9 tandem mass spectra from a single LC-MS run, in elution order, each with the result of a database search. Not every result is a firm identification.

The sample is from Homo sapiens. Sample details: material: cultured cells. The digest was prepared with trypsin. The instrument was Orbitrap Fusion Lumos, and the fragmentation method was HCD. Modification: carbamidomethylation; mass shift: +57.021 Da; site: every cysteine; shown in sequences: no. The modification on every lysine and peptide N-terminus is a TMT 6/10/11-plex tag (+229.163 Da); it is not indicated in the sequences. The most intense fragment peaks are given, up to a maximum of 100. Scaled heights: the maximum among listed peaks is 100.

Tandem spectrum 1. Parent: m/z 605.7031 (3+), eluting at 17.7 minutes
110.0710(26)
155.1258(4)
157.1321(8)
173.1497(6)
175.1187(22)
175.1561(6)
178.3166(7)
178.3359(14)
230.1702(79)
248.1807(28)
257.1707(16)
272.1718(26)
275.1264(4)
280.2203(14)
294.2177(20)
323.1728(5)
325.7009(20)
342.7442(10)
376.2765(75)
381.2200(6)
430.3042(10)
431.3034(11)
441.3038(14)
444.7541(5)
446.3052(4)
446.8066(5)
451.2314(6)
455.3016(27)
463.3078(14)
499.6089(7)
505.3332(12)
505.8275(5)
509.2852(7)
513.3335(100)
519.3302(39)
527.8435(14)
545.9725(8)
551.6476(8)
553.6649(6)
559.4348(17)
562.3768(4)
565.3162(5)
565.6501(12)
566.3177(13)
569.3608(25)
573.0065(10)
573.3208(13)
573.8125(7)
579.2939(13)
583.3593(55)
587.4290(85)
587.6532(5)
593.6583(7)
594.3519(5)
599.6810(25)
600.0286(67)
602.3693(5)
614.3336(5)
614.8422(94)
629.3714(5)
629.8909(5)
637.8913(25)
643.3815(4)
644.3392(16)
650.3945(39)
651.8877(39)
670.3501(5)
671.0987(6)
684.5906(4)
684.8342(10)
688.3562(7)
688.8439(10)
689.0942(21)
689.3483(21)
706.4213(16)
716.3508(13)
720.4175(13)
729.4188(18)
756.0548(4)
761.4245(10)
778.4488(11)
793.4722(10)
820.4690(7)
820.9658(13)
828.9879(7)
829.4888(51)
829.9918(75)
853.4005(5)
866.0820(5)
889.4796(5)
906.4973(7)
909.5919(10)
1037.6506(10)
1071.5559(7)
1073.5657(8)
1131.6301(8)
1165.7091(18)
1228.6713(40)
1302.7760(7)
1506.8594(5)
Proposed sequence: KPPQQQHHK
ID confidence: high
Alternative assignments: none
Interpreted peaks: imm(H) at 110.0710 | tag ion at 230.1702 | y2++ at 257.1707 | HH internal at 275.1264 | b1++ at 294.2177 | PPQ internal at 323.1728 | y3++ at 325.7009 | b2++ at 342.7442 | y1 at 376.2765 | y4-NH3++ at 381.2200 | PPQQ internal at 451.2314 | b4++ at 455.3016 | y2 at 513.3335 | b5++ at 519.3302 | a1 at 559.4348 | y7++ at 566.3177 | b6++ at 583.3593 | b1 at 587.4290 | parent-NH3+++ at 600.0286 | y8++ at 614.8422 | b7-NH3++ at 643.3815 | y3 at 650.3945 | b7++ at 651.8877 | PPQQQH internal at 716.3508 | b8++ at 720.4175 | y4-NH3 at 761.4245 | y4 at 778.4488 | y5-NH3 at 889.4796 | b4 at 909.5919 | b5 at 1037.6506 | y7 at 1131.6301 | b6 at 1165.7091 | y8 at 1228.6713 | b7 at 1302.7760

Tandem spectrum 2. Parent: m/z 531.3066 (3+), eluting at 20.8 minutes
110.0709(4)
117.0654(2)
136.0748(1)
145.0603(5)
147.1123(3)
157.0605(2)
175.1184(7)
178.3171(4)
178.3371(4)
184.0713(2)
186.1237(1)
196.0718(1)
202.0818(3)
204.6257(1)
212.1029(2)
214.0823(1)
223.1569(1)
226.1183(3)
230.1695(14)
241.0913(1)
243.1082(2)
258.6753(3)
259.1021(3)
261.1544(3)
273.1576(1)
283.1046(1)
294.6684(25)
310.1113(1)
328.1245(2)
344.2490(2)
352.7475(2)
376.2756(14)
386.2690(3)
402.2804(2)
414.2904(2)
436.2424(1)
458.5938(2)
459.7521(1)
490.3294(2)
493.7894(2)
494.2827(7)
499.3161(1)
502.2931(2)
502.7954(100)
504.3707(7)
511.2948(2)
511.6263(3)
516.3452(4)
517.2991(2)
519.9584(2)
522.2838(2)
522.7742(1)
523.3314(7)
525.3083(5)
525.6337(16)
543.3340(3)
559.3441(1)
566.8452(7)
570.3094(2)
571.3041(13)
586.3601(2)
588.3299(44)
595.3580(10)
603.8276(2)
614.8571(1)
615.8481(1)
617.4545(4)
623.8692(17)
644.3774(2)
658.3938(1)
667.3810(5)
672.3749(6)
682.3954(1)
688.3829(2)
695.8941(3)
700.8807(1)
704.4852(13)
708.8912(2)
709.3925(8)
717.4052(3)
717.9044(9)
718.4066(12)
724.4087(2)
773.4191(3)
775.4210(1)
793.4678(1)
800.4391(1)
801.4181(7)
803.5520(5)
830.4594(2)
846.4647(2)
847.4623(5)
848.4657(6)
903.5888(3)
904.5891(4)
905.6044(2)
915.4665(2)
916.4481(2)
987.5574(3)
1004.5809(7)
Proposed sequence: RSDPNFKNR
ID confidence: low
Alternative assignments: none
Interpreted peaks: y1 at 175.1184 | PN internal at 212.1029 | tag ion at 230.1695 | b3++ at 294.6684 | b1 at 386.2690 | y6-NH3++ at 494.2827 | y6++ at 502.7954 | parent-H2O+++ at 525.3083 | parent-NH3+++ at 525.6337 | b3-NH3 at 571.3041 | b3 at 588.3299 | y8++ at 603.8276 | b8-NH3++ at 700.8807 | b8++ at 709.3925 | y6-NH3 at 987.5574 | y6 at 1004.5809

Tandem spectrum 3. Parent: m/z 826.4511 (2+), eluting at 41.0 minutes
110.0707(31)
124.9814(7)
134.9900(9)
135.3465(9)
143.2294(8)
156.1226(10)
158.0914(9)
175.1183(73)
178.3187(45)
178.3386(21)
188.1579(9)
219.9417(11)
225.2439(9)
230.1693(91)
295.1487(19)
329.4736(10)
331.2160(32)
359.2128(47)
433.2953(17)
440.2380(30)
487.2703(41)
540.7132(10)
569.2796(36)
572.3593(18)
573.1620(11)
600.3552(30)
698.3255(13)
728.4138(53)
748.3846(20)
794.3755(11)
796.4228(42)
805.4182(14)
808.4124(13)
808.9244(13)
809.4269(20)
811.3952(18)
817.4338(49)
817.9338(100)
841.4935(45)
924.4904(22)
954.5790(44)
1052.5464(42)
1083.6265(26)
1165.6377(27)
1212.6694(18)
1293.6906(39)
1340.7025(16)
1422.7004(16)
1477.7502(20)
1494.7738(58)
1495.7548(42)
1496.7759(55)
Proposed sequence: EQLQLLEEQHR
ID confidence: high
Alternative assignments: none
Interpreted peaks: imm(H) at 110.0707 | y1-NH3 at 158.0914 | y1 at 175.1183 | tag ion at 230.1693 | y2-NH3 at 295.1487 | a1 at 331.2160 | b1 at 359.2128 | y3 at 440.2380 | b2 at 487.2703 | y4 at 569.2796 | a3 at 572.3593 | b3 at 600.3552 | y5 at 698.3255 | b4 at 728.4138 | y6-NH3 at 794.3755 | y6 at 811.3952 | parent-NH3++ at 817.9338 | b5 at 841.4935 | y7 at 924.4904 | b6 at 954.5790 | y8 at 1052.5464 | b7 at 1083.6265 | y9 at 1165.6377 | b8 at 1212.6694 | y10 at 1293.6906

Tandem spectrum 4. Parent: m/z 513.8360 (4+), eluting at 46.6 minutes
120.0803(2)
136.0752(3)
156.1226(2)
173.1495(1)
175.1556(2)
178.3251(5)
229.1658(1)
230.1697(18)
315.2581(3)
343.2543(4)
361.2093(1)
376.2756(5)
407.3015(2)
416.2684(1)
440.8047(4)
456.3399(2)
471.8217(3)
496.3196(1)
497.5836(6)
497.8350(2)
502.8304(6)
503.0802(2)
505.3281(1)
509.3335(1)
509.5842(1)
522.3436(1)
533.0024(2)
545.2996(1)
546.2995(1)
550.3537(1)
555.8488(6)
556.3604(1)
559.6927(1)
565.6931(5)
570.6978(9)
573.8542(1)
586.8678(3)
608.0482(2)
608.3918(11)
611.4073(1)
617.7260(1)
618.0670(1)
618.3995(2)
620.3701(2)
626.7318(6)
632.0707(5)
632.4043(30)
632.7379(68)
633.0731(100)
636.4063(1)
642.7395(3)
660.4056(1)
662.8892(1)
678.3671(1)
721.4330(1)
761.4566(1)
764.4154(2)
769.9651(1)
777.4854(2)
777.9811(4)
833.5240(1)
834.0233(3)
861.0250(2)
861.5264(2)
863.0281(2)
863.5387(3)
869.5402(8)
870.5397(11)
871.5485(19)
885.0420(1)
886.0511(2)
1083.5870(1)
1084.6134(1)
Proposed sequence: ILKETEFKK
ID confidence: fairly high
Alternative assignments: none
Interpreted peaks: imm(F) at 120.0803 | tag ion at 230.1697 | a1 at 315.2581 | b1 at 343.2543 | y1 at 376.2756 | b3++ at 407.3015 | y3++ at 440.8047 | b2 at 456.3399 | b4++ at 471.8217 | y4-H2O++ at 496.3196 | y4++ at 505.3281 | parent-H2O++++ at 509.3335 | parent-NH3++++ at 509.5842 | b5++ at 522.3436 | y7+++ at 533.0024 | y5++ at 555.8488 | b8+++ at 559.6927 | y8+++ at 570.6978 | b6++ at 586.8678 | y6++ at 620.3701 | b7++ at 660.4056

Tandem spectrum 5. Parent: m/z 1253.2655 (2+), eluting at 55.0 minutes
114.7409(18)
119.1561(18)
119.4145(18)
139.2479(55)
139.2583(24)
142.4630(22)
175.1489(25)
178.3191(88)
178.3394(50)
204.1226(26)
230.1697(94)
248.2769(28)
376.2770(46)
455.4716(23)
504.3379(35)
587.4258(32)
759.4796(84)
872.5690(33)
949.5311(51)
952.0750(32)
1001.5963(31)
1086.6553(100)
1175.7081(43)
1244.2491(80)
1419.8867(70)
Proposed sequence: KGDIVDIKGMGTVQK
ID confidence: high
Alternative assignments: none
Interpreted peaks: tag ion at 230.1697 | y1 at 376.2770 | y2 at 504.3379 | b1 at 587.4258 | b3 at 759.4796 | b4 at 872.5690 | y7 at 949.5311 | b12++ at 952.0750 | b13++ at 1001.5963 | b6 at 1086.6553 | parent-H2O++ at 1244.2491 | y9 at 1419.8867

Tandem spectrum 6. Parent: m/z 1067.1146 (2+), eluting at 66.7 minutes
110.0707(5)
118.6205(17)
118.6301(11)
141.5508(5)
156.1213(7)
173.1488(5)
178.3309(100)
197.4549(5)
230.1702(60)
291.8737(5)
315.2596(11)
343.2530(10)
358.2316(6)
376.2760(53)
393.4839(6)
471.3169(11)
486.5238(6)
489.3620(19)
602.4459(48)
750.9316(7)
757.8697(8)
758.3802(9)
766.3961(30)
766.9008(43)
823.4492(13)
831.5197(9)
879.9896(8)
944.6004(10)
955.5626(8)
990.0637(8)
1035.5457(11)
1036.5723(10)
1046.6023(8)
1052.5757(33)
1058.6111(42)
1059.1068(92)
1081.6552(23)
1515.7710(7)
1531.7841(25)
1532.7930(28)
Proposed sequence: LQYFRDHINDIIK
ID confidence: high
Alternative assignments: none
Interpreted peaks: imm(H) at 110.0707 | tag ion at 230.1702 | a1 at 315.2596 | b1 at 343.2530 | y1 at 376.2760 | b2 at 471.3169 | y2 at 489.3620 | y3 at 602.4459 | b10-NH3++ at 757.8697 | b10++ at 766.3961 | b10++ isotope at 766.9008 | y11-NH3++ at 823.4492 | y5 at 831.5197 | y6 at 944.6004 | b6-NH3 at 1035.5457 | b6 at 1052.5757 | parent-NH3++ at 1058.6111 | parent-NH3++ isotope at 1059.1068 | y7 at 1081.6552 | b10 at 1531.7841 | b10 isotope at 1532.7930

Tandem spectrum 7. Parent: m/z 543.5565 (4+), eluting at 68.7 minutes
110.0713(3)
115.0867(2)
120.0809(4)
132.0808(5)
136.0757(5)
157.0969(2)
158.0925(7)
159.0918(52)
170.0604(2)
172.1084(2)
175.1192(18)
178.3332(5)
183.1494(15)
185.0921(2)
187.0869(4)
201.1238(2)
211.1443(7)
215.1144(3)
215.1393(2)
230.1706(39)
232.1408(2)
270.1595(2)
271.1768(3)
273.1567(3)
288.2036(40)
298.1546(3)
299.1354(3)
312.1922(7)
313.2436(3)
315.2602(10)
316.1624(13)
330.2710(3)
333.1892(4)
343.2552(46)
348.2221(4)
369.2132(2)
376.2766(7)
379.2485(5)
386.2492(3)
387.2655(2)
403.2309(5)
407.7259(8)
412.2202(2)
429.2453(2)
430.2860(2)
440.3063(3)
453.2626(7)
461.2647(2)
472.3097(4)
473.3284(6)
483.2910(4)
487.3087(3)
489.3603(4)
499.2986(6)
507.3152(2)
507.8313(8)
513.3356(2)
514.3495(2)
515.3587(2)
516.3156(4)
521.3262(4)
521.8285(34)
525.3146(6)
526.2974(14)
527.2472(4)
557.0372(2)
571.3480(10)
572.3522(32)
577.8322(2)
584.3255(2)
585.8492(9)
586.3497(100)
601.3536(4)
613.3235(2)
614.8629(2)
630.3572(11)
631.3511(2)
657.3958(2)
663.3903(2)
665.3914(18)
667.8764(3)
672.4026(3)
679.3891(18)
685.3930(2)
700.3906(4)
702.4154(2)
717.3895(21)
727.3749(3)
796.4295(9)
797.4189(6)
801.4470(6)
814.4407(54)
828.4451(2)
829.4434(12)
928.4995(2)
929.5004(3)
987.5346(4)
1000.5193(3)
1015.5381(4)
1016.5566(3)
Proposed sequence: LPMNKEWPSNLDLR
ID confidence: high
Alternative assignments: none
Interpreted peaks: PS-CO internal at 157.0969 | y1-NH3 at 158.0925 | imm(W) at 159.0918 | y1 at 175.1192 | PS internal at 185.0921 | tag ion at 230.1706 | y2-NH3 at 271.1768 | y2 at 288.2036 | PSN internal at 299.1354 | a1 at 315.2602 | b1 at 343.2552 | y3 at 403.2309 | y7++ at 407.7259 | PSNL internal at 412.2202 | b2 at 440.3063 | NK internal at 472.3097 | KE internal at 487.3087 | y4 at 516.3156 | b5++ at 521.8285 | PSNLD internal at 527.2472 | b3 at 571.3480 | b6-NH3++ at 577.8322 | b6++ at 586.3497 | NKE internal at 601.3536 | y5 at 630.3572 | a4 at 657.3958 | b7++ at 679.3891 | b4 at 685.3930 | y6 at 717.3895 | y7-H2O at 796.4295 | y7-NH3 at 797.4189 | y7 at 814.4407 | b10++ at 828.4451 | PMNKE internal at 829.4434 | y8 at 1000.5193

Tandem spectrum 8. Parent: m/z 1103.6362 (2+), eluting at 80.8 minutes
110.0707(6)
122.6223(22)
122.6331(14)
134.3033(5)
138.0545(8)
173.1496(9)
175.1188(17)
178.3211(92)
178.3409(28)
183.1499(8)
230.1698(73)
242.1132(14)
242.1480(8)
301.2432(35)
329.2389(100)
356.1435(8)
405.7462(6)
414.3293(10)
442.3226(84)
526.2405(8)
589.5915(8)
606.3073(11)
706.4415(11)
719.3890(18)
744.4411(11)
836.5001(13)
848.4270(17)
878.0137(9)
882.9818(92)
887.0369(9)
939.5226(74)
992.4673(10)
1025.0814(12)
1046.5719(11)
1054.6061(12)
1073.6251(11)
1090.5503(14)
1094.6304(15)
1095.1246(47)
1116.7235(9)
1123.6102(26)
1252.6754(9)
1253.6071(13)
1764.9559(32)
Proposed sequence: VLPGKYLEEIATQMR
ID confidence: high
Alternative assignments: none
Interpreted peaks: y1 at 175.1188 | tag ion at 230.1698 | a1 at 301.2432 | b1 at 329.2389 | a2 at 414.3293 | b2 at 442.3226 | y5 at 606.3073 | y6 at 719.3890 | b9++ at 744.4411 | b11++ at 836.5001 | y7 at 848.4270 | b12-H2O++ at 878.0137 | y13++ at 882.9818 | b12++ at 887.0369 | y14++ at 939.5226 | y9 at 1090.5503 | parent-H2O++ at 1094.6304 | parent-NH3++ at 1095.1246 | b6 at 1116.7235 | y10 at 1253.6071 | y13 at 1764.9559

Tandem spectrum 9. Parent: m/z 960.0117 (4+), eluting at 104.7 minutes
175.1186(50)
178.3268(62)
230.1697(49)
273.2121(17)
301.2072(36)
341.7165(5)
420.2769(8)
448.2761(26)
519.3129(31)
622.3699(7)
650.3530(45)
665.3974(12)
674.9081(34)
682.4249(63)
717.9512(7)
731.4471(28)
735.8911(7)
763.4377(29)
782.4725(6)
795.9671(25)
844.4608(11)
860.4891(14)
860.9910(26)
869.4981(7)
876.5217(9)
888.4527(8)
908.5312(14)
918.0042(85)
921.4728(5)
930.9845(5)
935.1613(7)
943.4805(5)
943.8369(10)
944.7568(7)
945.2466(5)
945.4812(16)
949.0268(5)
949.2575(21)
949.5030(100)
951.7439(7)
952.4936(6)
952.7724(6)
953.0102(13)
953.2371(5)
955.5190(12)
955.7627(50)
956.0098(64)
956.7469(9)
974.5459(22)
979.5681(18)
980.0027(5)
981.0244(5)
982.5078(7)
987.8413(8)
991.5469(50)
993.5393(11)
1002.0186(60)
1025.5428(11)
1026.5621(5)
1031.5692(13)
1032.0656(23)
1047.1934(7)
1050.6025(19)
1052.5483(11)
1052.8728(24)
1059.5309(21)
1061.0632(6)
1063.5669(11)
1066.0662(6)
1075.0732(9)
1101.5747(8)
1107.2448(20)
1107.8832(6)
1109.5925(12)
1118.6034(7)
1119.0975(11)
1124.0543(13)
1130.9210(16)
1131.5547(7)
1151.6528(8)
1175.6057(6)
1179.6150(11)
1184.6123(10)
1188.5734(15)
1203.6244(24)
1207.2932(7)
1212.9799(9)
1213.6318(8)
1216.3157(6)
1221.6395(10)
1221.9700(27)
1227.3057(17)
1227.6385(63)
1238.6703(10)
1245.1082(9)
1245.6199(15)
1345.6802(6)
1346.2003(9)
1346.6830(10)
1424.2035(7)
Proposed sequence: AFAMIIDKLEEDINSSMTNSTAASRPPVTLR
ID confidence: high
Alternative assignments: none
Interpreted peaks: y1 at 175.1186 | tag ion at 230.1697 | a1 at 273.2121 | b1 at 301.2072 | y6++ at 341.7165 | a2 at 420.2769 | b2 at 448.2761 | b3 at 519.3129 | b4 at 650.3530 | y6-NH3 at 665.3974 | b8++ at 674.9081 | y6 at 682.4249 | b9++ at 731.4471 | b5 at 763.4377 | b10++ at 795.9671 | b11++ at 860.4891 | b11++ isotope at 860.9910 | b6 at 876.5217 | y17++ at 888.4527 | y8-NH3 at 908.5312 | b12++ at 918.0042 | y18++ at 945.4812 | y24+++ at 949.5030 | parent-H2O++++ at 955.5190 | parent-NH3++++ at 955.7627 | parent-NH3++++ isotope at 956.0098 | b13++ at 974.5459 | y9-NH3 at 979.5681 | y25+++ at 987.8413 | b7 at 991.5469 | y19++ at 1002.0186 | y26+++ at 1025.5428 | b14++ at 1031.5692 | b14++ isotope at 1032.0656 | y10-NH3 at 1050.6025 | b25+++ at 1052.5483 | y20++ at 1059.5309 | b15++ at 1075.0732 | b16-H2O++ at 1109.5925 | b16++ at 1118.6034 | b16++ isotope at 1119.0975 | y21++ at 1124.0543 | y11-NH3 at 1151.6528 | b17-NH3++ at 1175.6057 | y30+++ at 1179.6150 | y22++ at 1188.5734 | b30+++ at 1221.6395 | b30+++ isotope at 1221.9700 | y23++ at 1245.1082 | y23++ isotope at 1245.6199